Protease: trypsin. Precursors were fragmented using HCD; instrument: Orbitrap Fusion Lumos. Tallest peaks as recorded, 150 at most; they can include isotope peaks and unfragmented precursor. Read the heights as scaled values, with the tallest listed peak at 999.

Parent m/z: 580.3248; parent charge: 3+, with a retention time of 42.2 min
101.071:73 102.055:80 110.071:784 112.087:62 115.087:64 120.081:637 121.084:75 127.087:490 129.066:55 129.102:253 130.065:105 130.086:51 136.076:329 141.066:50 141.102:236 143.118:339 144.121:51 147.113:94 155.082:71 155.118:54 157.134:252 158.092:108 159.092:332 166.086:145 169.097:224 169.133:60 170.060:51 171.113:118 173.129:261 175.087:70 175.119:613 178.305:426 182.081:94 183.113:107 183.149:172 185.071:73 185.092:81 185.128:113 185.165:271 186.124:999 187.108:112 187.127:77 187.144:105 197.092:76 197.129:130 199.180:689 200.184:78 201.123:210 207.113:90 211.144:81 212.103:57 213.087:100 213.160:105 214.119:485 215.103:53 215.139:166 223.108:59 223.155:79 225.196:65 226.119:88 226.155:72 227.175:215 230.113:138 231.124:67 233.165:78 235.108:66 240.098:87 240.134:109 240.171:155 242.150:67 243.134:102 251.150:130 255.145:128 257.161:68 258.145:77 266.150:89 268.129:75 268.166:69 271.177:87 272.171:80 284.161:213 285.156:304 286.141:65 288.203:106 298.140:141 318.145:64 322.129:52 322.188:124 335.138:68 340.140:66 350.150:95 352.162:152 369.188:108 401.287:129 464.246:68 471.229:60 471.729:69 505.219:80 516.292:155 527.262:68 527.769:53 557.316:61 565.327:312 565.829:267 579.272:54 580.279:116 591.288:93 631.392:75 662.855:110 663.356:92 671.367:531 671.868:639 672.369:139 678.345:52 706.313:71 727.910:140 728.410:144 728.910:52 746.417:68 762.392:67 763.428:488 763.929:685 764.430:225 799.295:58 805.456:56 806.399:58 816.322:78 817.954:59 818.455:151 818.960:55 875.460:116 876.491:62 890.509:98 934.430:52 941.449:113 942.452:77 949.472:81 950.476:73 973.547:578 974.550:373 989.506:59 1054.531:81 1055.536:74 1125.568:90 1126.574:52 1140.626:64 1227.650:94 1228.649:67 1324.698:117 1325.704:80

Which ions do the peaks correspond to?
101.071 -> immonium Q, 102.055 -> immonium E, 112.087 -> immonium R-NH3, 120.081 -> immonium F, 121.084 -> immonium F M+1, 158.092 -> y1-NH3, 175.119 -> y1, 186.124 -> a2, 187.127 -> a2 M+1, 197.092 -> b2-NH3, 214.119 -> b2, 257.161 -> a3, 268.129 -> b3-NH3, 271.177 -> y2-NH3, 285.156 -> b3, 288.203 -> y2, 369.188 -> internal-PDR, 401.287 -> y3, 565.327 -> y9(2+), 565.829 -> y9(2+) M+1, 662.855 -> y11-NH3(2+), 663.356 -> y11-NH3(2+) M+1, 671.367 -> y11(2+), 671.868 -> y11(2+) M+1, 672.369 -> y11(2+) M+2, 727.910 -> y12(2+), 728.410 -> y12(2+) M+1, 728.910 -> y12(2+) M+2, 763.428 -> y13(2+), 763.929 -> y13(2+) M+1, 764.430 -> y13(2+) M+2, 805.456 -> y6, 876.491 -> y7, 973.547 -> y8, 974.550 -> y8 M+1, 1227.650 -> y10-NH3, 1228.649 -> y10-NH3 M+1, 1324.698 -> y11-NH3, 1325.704 -> y11-NH3 M+1

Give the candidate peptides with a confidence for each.
NVAIPDRPAFQELIR
Chance of being right: 99%

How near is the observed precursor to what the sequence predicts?
The expected m/z is 580.3248, making the error 0.0 ppm.

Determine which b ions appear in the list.
b2 and b3.

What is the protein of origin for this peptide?
Tyrosinase copper-binding domain-containing protein (O3P69_004988, A0AAW0UDF1), residues 537 to 551 (not unique: other genes encoding it, 1).

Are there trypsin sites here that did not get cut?
Zero.